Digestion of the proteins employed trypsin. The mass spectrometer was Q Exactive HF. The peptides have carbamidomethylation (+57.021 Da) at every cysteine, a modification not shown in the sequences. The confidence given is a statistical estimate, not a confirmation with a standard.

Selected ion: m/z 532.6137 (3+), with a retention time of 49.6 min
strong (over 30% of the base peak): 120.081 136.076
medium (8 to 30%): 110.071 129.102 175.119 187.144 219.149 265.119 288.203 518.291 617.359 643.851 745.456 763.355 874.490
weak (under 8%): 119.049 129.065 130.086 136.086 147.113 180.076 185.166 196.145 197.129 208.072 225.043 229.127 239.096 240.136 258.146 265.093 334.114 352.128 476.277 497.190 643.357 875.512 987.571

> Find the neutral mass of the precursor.
That works out to 1594.819 Da: (m/z − 1.00728) × 3.

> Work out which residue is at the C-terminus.
Arginine (R).

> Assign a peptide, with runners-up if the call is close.
YEQSTLEKVTELR 99%

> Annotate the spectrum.
175.12 [y1] | 288.20 [y2] | 518.29 [y4] | 617.36 [y5] | 745.46 [y6] | 874.49 [y7] | 987.57 [y8] | 643.36 [y11-H2O++] | 643.85 [y11-NH3++] | 265.12 [a2] | 258.15 [int(EK)] | 136.08 [imm(Y)]

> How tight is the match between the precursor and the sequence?
The theoretical value, m/z 532.6140, yields a relative error of -0.6 ppm.

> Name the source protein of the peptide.
LemA family protein (lemA, Q93D94), residues 62 to 74.

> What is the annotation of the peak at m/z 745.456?
It is y6 at m/z 745.456: the last 6 residues (KVTELR), charge 1+.

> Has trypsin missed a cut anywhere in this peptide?
1, on the C-terminal side of K8.